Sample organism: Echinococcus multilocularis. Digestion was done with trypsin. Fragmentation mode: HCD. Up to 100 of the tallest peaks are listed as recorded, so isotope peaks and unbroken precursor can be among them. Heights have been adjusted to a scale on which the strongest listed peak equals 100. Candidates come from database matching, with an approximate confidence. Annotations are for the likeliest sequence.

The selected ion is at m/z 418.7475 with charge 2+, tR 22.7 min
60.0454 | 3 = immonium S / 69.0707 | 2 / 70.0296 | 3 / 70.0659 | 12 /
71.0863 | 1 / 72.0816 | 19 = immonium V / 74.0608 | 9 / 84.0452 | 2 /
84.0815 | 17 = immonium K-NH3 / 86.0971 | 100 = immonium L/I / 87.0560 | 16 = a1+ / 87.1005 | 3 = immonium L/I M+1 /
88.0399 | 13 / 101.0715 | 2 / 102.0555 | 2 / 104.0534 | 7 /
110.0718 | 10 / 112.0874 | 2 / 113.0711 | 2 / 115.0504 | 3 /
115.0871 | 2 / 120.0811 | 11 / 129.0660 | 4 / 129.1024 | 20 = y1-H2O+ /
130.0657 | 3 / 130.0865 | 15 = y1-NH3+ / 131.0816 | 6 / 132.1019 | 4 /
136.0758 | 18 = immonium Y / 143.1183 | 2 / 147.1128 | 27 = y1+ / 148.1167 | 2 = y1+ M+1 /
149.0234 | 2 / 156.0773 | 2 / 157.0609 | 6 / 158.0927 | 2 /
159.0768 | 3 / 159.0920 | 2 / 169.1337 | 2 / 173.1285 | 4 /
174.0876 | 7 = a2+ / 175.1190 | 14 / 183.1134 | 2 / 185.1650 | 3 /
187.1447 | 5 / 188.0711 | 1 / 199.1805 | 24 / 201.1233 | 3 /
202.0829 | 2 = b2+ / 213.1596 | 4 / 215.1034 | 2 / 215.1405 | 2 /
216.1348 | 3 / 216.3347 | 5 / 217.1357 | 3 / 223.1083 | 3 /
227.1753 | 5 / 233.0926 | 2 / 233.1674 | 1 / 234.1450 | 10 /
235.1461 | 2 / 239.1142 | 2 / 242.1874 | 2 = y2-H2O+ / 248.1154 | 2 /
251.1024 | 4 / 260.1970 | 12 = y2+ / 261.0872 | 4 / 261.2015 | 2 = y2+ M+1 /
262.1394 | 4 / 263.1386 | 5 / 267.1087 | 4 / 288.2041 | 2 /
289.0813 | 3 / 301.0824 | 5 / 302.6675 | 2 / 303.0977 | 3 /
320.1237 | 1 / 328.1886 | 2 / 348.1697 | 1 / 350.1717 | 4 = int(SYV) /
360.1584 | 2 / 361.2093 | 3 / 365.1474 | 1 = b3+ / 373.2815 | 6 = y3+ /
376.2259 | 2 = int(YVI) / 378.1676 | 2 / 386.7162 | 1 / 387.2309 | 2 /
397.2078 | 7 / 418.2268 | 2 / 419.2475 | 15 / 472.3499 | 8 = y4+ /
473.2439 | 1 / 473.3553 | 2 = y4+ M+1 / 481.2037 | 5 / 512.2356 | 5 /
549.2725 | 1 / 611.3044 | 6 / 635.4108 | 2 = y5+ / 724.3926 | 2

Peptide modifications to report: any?
Negative.

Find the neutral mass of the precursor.
Evaluating 2 × (m/z − 1.00728) gives 835.480 Da.

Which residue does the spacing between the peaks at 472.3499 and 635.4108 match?
Here the gap is 163.0609, a match for tyrosine (Y) with its residue mass of 163.0633.

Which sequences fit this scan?
1. NSYVIIK | high
Looks chimeric with: LLVDYSK, 2+, precursor 419.24. Ions: b2+ 227.1753, y2+ 234.1450, y3+ 397.2078, y4+ 512.2356, y5+ 611.3044, y6+ 724.3926